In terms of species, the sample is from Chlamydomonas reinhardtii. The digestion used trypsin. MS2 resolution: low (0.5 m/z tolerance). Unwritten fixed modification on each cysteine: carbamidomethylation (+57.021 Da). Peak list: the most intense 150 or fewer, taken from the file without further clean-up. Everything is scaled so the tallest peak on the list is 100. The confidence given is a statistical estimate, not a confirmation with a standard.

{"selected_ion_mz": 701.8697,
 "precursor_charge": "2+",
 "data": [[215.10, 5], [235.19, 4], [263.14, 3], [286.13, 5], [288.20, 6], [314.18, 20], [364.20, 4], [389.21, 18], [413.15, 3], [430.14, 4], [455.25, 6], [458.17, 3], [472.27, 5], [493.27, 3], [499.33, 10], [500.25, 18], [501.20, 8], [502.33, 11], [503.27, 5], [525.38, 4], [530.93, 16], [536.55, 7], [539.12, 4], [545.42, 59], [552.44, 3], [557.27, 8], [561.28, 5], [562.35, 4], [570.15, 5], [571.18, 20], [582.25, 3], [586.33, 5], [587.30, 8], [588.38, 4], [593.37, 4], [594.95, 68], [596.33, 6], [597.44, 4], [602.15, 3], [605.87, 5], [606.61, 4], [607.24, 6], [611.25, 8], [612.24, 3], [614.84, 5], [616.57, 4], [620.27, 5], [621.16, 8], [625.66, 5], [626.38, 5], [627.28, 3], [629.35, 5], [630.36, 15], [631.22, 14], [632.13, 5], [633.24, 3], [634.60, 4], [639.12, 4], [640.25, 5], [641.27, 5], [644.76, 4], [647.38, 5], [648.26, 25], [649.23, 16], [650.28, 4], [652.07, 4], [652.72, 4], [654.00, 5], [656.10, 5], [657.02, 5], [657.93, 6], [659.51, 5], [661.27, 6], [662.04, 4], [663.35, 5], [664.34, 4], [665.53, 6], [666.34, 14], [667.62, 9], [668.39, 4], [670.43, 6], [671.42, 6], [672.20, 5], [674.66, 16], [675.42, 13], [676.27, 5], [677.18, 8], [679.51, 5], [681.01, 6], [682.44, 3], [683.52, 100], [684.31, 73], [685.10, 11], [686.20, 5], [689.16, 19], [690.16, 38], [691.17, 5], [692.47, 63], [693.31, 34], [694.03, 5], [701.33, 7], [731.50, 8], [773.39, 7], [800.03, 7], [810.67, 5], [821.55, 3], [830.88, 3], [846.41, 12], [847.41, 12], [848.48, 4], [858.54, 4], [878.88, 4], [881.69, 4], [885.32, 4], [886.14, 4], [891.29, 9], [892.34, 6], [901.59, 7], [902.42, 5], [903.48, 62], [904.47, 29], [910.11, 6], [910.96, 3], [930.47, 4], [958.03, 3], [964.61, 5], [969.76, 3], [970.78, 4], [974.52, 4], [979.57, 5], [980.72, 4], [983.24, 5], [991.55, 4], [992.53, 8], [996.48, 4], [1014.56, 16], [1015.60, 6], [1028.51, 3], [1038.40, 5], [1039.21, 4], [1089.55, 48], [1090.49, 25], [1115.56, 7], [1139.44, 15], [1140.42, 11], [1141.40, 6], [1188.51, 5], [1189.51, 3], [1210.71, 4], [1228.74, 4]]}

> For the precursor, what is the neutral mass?
Using (m/z − 1.00728) × 2, the mass is 1401.725 Da.

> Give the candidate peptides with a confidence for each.
DVVWGDTQITLR (0.99)

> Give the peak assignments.
| m/z | ion |
|---|---|
| 215.10 | b2 |
| 286.13 | a3 |
| 288.20 | y2 |
| 314.18 | b3 |
| 389.21 | y3 |
| 472.27 | a4 |
| 500.25 | b4 |
| 501.20 | b4 M+1 |
| 502.33 | y4 |
| 503.27 | y4 M+1 |
| 545.42 | y9++ |
| 557.27 | b5 |
| 594.95 | y10++ |
| 630.36 | y5 |
| 692.47 | prec-H2O++ |
| 731.50 | y6 |
| 773.39 | b7 |
| 846.41 | y7 |
| 903.48 | y8 |
| 904.47 | y8 M+1 |
| 996.48 | b9-H2O |
| 1014.56 | b9 |
| 1015.60 | b9 M+1 |
| 1089.55 | y9 |
| 1090.49 | y9 M+1 |
| 1115.56 | b10 |

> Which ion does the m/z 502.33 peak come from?
You are looking at y4 at m/z 502.33, which corresponds to the last 4 residues (ITLR), charge 1+.

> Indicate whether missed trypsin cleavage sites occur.
No site was missed.

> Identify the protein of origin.
Mitochondrial ribosomal protein L28 (CHLRE_13g579150v5, A0A2K3D077), residues 29 to 40.